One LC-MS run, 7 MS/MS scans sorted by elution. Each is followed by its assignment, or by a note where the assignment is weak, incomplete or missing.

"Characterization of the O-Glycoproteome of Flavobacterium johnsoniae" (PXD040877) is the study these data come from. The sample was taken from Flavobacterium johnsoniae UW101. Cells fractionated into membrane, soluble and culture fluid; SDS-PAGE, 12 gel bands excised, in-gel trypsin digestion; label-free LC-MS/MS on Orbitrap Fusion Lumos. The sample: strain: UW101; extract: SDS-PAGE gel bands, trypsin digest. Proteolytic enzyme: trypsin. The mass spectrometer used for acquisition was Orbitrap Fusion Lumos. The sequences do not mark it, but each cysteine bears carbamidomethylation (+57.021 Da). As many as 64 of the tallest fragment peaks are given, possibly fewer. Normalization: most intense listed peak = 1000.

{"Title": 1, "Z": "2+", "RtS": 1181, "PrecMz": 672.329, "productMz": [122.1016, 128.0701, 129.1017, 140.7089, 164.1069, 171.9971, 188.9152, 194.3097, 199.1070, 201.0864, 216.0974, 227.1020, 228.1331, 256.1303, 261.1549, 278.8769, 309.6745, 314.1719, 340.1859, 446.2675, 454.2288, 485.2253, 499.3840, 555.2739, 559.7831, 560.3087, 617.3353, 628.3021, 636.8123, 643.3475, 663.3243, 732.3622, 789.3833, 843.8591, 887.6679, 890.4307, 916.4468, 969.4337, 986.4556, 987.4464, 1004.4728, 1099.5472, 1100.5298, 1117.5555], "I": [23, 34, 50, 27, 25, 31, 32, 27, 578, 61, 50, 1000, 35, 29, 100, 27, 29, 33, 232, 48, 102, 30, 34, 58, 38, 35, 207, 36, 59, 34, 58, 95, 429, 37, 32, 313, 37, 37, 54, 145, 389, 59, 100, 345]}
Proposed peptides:
1. [+26.0157]-AELNTGDGGGGKGGK	60%
2. none of these	40%
Annotation:
m/z 227.1020: b2
m/z 199.1070: a2
m/z 789.3833: y10
m/z 1004.4728: y12
m/z 1117.5555: y13
m/z 890.4307: y11
m/z 340.1859: b3
m/z 617.3353: y8
m/z 987.4464: y12-NH3
m/z 454.2288: b4
m/z 1100.5298: y13-NH3
m/z 261.1549: y3
m/z 732.3622: y9
m/z 1099.5472: y13-H2O
m/z 555.2739: b5
m/z 663.3243: p-H2O 2+
m/z 986.4556: y12-H2O
m/z 129.1017: y1-H2O
m/z 216.0974: int(NT)
m/z 446.2675: y5
m/z 560.3087: y7
m/z 228.1331: int(LN)

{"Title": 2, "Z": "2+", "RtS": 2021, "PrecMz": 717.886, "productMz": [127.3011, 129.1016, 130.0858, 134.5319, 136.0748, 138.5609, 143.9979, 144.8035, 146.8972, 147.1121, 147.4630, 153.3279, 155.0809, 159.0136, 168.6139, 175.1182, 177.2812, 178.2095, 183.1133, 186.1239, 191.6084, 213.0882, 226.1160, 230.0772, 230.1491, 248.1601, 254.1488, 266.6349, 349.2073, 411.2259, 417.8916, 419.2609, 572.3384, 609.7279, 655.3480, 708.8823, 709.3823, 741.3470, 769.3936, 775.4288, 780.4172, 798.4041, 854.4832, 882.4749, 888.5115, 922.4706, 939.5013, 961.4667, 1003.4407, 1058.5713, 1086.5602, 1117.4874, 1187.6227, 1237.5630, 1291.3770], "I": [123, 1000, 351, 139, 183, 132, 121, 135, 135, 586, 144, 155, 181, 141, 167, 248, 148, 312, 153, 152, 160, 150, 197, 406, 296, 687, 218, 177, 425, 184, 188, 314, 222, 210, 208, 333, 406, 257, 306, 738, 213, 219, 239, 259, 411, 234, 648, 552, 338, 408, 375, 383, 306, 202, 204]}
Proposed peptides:
1. [+42.0106]-QRTNINLGFTTK	65%
2. none of these	35%
Annotation:
m/z 129.1016: y1-H2O
m/z 248.1601: y2
m/z 939.5013: b8
m/z 147.1121: y1
m/z 349.2073: y3
m/z 1058.5713: a9
m/z 709.3823: p-NH3 2+
m/z 1086.5602: b9
m/z 130.0858: y1-NH3
m/z 708.8823: p-H2O 2+
m/z 1187.6227: b10
m/z 769.3936: b6
m/z 230.1491: y2-H2O
m/z 882.4749: b7
m/z 854.4832: a7
m/z 922.4706: b8-NH3
m/z 780.4172: y7
m/z 655.3480: b5

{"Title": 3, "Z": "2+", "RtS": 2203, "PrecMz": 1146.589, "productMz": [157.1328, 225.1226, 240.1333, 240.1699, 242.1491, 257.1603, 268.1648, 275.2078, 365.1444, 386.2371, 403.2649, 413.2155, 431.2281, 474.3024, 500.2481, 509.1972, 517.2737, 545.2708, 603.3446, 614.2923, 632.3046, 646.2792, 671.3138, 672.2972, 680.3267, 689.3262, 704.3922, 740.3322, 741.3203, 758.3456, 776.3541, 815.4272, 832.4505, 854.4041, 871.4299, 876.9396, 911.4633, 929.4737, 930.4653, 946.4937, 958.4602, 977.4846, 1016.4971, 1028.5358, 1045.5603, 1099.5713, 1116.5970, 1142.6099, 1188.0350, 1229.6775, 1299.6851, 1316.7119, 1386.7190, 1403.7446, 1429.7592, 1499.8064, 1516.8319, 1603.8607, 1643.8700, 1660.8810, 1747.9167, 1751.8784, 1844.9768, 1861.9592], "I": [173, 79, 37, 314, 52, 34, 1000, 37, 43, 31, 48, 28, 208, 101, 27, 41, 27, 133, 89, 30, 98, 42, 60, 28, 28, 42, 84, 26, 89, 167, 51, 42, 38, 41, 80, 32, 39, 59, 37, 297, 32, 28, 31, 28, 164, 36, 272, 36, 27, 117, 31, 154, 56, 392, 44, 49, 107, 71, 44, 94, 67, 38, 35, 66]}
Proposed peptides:
1. [+26.0157]-LQYNSGSISSLAVNQTEAQKK	80%
2. none of these	20%
Annotation:
m/z 268.1648: b2
m/z 1403.7446: y13
m/z 240.1699: a2
m/z 946.4937: y8
m/z 1116.5970: y10
m/z 431.2281: b3
m/z 758.3456: b7-H2O
m/z 1045.5603: y9
m/z 1316.7119: y12
m/z 545.2708: b4
m/z 1229.6775: y11
m/z 1516.8319: y14
m/z 474.3024: y4
m/z 632.3046: b5
m/z 1660.8810: y16
m/z 603.3446: y5
m/z 704.3922: y6
m/z 871.4299: b8-H2O
m/z 1603.8607: y15
m/z 1747.9167: y17
m/z 1861.9592: y18
m/z 671.3138: b6-H2O
m/z 929.4737: y8-NH3
m/z 1386.7190: y13-NH3
m/z 776.3541: b7
m/z 1499.8064: y14-NH3
m/z 403.2649: y3
m/z 1643.8700: y16-NH3
m/z 365.1444: int(YNS)
m/z 815.4272: y7-NH3
m/z 689.3262: b6
m/z 832.4505: y7
m/z 275.2078: y2
m/z 1099.5713: y10-NH3
m/z 257.1603: int(QK)
m/z 958.4602: b9-H2O
m/z 386.2371: y3-NH3
m/z 1299.6851: y12-NH3
m/z 614.2923: b5-H2O
m/z 413.2155: b3-H2O
m/z 1028.5358: y9-NH3
m/z 672.2972: b6-NH3
m/z 517.2737: a4

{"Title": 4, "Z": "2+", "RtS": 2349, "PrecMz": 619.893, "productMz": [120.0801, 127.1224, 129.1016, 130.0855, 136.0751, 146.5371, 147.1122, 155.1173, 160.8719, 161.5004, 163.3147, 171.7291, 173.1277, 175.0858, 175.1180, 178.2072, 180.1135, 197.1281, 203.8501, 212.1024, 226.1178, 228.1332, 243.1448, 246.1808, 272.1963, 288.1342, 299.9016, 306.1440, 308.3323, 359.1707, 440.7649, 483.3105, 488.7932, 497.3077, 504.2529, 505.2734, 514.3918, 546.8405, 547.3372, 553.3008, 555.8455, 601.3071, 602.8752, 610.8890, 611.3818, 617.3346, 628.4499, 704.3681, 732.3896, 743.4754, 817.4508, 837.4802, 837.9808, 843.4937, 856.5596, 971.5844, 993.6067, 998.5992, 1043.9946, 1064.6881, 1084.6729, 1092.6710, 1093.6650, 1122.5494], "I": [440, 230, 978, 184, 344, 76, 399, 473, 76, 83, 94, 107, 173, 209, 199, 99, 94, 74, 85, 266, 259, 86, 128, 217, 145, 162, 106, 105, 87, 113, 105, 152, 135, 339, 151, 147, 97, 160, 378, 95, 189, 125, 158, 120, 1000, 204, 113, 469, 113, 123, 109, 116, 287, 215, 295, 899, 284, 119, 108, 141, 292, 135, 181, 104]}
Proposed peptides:
1. [+26.0157]-KIDLDRIIVK	85%
2. none of these	15%
Theoretical neutral mass: 1237.7758 Da
Intensity explained: 48%
Order not shown by the fragments: R6-I7
Annotation:
m/z 611.3818: p-NH3 2+
m/z 129.1016: y1-H2O
m/z 971.5844: y8
m/z 155.1173: b1
m/z 147.1122: y1
m/z 497.3077: b8 2+
m/z 856.5596: y7
m/z 1084.6729: y9
m/z 993.6067: b8
m/z 127.1224: a1
m/z 246.1808: y2
m/z 130.0855: y1-NH3
m/z 1093.6650: b9 M+1
m/z 546.8405: b9 2+
m/z 1092.6710: b9
m/z 488.7932: b8-NH3 2+
m/z 743.4754: y6
m/z 610.8890: p-H2O 2+
m/z 628.4499: y5
m/z 440.7649: b7 2+

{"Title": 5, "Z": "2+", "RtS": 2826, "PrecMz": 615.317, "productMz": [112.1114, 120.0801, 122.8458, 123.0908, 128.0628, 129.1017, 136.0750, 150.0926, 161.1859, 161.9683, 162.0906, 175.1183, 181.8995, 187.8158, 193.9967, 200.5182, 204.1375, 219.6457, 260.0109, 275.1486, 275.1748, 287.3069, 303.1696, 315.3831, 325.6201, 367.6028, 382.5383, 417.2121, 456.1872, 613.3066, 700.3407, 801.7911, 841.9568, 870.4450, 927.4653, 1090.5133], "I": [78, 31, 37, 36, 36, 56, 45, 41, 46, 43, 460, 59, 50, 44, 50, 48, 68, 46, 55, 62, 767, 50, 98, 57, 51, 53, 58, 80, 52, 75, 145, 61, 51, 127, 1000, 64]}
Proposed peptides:
1. [+26.0157]-IYGGLSFYQR	85%
2. none of these	15%
Theoretical neutral mass: 1228.6241 Da
Intensity explained: 60%
Order not shown by the fragments: I1-Y2, F7-Y8
Annotation:
m/z 927.4653: b8
m/z 275.1748: a2
m/z 700.3407: y5
m/z 870.4450: y7
m/z 303.1696: b2
m/z 417.2121: b4
m/z 112.1114: a1
m/z 613.3066: y4
m/z 175.1183: y1
m/z 136.0750: immonium Y
m/z 120.0801: immonium F

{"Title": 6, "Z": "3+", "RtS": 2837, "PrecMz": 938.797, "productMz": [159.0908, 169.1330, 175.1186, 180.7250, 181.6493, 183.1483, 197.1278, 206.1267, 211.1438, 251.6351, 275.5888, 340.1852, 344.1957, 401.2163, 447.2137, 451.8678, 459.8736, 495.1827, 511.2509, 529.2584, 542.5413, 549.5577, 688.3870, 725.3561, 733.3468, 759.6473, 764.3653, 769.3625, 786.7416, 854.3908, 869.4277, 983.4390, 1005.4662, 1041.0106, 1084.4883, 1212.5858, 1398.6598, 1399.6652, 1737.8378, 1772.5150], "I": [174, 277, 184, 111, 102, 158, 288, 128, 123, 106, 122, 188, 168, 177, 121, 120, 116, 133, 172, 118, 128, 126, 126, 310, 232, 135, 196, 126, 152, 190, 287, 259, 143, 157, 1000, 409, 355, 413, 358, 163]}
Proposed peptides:
1. DGDKLGFPVFPLEWKTEEGVSSGYR picked at isotope +1	90%
Theoretical neutral mass: 2812.3708 Da
Intensity explained: 74%
Order not shown by the fragments: D1-L5, G6-F7, P8-F10, P11-L12, G19-Y24
Annotation:
m/z 1084.4883: y10
m/z 1399.6652: y12 M+1
m/z 1212.5858: y11
m/z 1737.8378: y15
m/z 1398.6598: y12
m/z 725.3561: y7
m/z 197.1278: int(PV)
m/z 869.4277: y15 2+
m/z 169.1330: int(PV-CO)
m/z 983.4390: y9
m/z 733.3468: b7
m/z 764.3653: y13 2+
m/z 854.3908: y8
m/z 340.1852: int(PLE)
m/z 175.1186: y1
m/z 401.2163: int(GFPV)
m/z 159.0908: immonium W
m/z 511.2509: b5-H2O
m/z 344.1957: int(FPV)
m/z 183.1483: int(PL-CO)
m/z 1041.0106: y18 2+
m/z 211.1438: int(PL)
m/z 529.2584: b5

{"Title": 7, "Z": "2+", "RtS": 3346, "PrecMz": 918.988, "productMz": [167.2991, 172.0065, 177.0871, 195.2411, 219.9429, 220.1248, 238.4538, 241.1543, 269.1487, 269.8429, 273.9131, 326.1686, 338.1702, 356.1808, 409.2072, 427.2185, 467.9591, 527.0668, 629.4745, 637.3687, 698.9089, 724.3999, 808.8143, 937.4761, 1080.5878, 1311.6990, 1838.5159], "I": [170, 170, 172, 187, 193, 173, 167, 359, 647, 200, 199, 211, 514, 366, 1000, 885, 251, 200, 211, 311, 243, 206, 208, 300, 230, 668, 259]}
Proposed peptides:
1. [+26.0157]-LESAVPVEVYSPVFFK	40%
2. none of these	60%
Annotation:
m/z 409.2072: b4-H2O
m/z 427.2185: b4
m/z 1311.6990: y11
m/z 269.1487: b2
m/z 338.1702: b3-H2O
m/z 356.1808: b3
m/z 241.1543: a2
m/z 637.3687: y5
m/z 326.1686: int(PVE)
m/z 724.3999: y6